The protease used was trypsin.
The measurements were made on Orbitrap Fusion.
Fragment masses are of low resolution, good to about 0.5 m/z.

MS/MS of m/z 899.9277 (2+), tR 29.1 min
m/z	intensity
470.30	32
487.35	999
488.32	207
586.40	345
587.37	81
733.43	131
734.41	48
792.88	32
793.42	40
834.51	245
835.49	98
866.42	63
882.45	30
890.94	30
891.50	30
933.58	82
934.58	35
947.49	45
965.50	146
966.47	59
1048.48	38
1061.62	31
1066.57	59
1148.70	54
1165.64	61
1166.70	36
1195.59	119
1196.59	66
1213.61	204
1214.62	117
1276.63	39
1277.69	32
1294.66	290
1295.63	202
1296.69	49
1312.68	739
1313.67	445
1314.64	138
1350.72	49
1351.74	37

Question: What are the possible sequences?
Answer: {"VDSFSDSQVTFVPNEK": "99%"}

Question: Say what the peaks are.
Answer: 470.30 = y_4-17, 487.35 = y_4, 488.32 = y_4 iso1, 586.40 = y_5, 587.37 = y_5 iso1, 733.43 = y_6, 734.41 = y_6 iso1, 792.88 = y_14(2+), 834.51 = y_7, 835.49 = y_7 iso1, 866.42 = b_8, 890.94 = precursor-18(2+), 933.58 = y_8, 934.58 = y_8 iso1, 947.49 = b_9-18, 965.50 = b_9, 966.47 = b_9 iso1, 1048.48 = b_10-18, 1061.62 = y_9, 1066.57 = b_10, 1148.70 = y_10, 1195.59 = b_11-18, 1213.61 = b_11, 1214.62 = b_11 iso1, 1294.66 = b_12-18, 1312.68 = b_12, 1313.67 = b_12 iso1, 1350.72 = y_12, 1351.74 = y_12 iso1

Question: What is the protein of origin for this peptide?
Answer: Extracellular solute-binding protein, family 5 (Blon_2419, B7GP78, Bifidobacterium longum), residues 248 to 263.

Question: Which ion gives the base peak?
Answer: At m/z 487.35: y_4, corresponding to the last 4 residues (PNEK), charge 1+.